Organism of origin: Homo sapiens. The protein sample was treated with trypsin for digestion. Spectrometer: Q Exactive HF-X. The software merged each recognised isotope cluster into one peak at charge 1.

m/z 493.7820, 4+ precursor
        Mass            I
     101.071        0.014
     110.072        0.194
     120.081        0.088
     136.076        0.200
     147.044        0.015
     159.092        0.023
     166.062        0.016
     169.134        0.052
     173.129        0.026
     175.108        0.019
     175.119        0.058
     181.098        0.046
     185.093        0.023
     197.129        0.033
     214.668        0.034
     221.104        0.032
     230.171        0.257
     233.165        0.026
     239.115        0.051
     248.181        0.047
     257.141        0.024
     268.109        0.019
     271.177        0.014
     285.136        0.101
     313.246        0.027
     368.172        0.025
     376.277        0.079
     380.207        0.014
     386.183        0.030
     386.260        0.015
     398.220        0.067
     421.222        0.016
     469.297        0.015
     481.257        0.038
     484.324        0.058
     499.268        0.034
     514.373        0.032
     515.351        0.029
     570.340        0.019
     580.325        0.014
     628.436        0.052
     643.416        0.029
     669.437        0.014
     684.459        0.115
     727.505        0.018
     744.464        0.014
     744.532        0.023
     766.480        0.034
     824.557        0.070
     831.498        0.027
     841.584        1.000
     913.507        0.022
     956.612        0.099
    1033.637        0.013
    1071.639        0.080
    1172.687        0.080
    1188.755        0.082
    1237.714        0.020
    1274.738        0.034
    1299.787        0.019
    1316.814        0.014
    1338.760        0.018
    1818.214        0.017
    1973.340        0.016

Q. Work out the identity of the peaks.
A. y(1) (376.277) | y(4) (744.532) | y(5) (841.584) | y(6) (956.612) | y(7) (1071.639) | y(8) (1172.687) | b(3) (398.220) | b(4) (499.268) | y(2)-NH3 (515.351) | y(3)-NH3 (628.436) | y(4)-NH3 (727.505) | y(5)-NH3 (824.557) | b(3)-H2O (380.207) | b(4)-H2O (481.257) | b(5)-H2O (580.325) | a(2) (233.165) | int. PV-CO (169.134) | int. PV (197.129) | int. HT-H2O (221.104) | int. HT (239.115) | int. FH-CO (257.141) | int. FH (285.136) | int. FHT-H2O (368.172) | int. FHT (386.183) | Imm-H (110.072) | Imm-F (120.081) | whole tag (230.171)

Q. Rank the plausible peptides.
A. IFHTVTTTDDPVIRK(tmt)
Probability correct: 99%

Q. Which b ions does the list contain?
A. b3 and b4.

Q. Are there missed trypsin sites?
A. Yes: after R14 (1 in all).

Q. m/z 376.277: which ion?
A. Ion y(1) is the peak at m/z 376.277: the last residue (K), charge 1+.